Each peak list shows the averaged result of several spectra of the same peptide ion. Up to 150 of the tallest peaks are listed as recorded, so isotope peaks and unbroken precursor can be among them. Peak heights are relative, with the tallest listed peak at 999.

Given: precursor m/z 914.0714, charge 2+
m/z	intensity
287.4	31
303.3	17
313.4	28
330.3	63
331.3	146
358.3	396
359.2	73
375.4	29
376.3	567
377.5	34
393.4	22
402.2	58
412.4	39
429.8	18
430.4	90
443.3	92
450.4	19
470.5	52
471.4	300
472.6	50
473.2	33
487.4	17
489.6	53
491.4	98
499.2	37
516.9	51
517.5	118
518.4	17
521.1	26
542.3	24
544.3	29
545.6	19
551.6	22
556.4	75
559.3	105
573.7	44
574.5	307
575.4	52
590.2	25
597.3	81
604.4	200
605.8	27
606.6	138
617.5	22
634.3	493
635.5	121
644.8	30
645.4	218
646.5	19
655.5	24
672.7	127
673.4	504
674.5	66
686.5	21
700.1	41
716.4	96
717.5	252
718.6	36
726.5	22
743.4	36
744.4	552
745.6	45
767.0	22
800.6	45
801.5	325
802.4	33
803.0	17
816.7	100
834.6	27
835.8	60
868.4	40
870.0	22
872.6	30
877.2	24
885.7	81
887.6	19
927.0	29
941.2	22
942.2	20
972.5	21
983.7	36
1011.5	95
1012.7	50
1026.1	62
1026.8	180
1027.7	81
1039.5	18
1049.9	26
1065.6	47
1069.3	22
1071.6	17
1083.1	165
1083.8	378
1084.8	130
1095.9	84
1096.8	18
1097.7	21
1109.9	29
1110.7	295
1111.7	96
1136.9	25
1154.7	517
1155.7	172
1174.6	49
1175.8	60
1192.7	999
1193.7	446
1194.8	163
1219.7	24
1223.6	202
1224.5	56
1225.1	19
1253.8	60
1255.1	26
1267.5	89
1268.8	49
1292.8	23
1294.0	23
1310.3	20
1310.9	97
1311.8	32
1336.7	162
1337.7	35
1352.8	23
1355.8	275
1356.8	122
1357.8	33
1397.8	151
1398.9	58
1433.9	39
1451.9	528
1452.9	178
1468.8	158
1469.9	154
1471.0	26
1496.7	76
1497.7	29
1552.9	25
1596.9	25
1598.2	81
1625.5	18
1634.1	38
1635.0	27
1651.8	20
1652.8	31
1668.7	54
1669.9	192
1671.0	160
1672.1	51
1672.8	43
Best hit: [TMT6plex]-TVSGVAGPLVILDK[TMT6plex]
Reliability: 0.99
Other contenders: none close
PTMs: a TMT 6/10/11-plex tag on the N-terminus and a TMT 6/10/11-plex tag on K14
Calculated monoisotopic mass: 1826.1283 Da
Cleavages seen: 12 of 13
Order not shown by the fragments: P8-L9
Peak identities:
y1 376.3
y2 491.4
y3 604.4
y4 717.5
y5 816.7
y7 1026.8
y8 1083.8
y9 1154.7
y10 1253.8
y11 1310.9
y12 1397.8
b1 331.3
b2 430.4
b3 517.5
b4 574.5
b5 673.4
b6 744.4
b7 801.5
b9 1011.5
b10 1110.7
b13 1451.9
y1-H2O 358.3
y8-H2O 1065.6
y11-H2O 1292.8
b2-H2O 412.4
b4-H2O 556.4
b5-H2O 655.5
b6-H2O 726.5
b13-H2O 1433.9
a1 303.3
a5 645.4
a9 983.7
y1 13C 377.5
b3 13C 518.4
b4 13C 575.4
b5 13C 674.5
y4 13C 718.6
b6 13C 745.6
b7 13C 802.4
b9 13C 1012.7
y7 13C 1027.7
y8 13C 1084.8
b10 13C 1111.7
y9 13C 1155.7
y11 13C 1311.8
y12 13C 1398.9
b13 13C 1452.9

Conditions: The sample comes from Zea mays. Fragmentation by CID. Fragment m/z values are accurate only to about 0.5.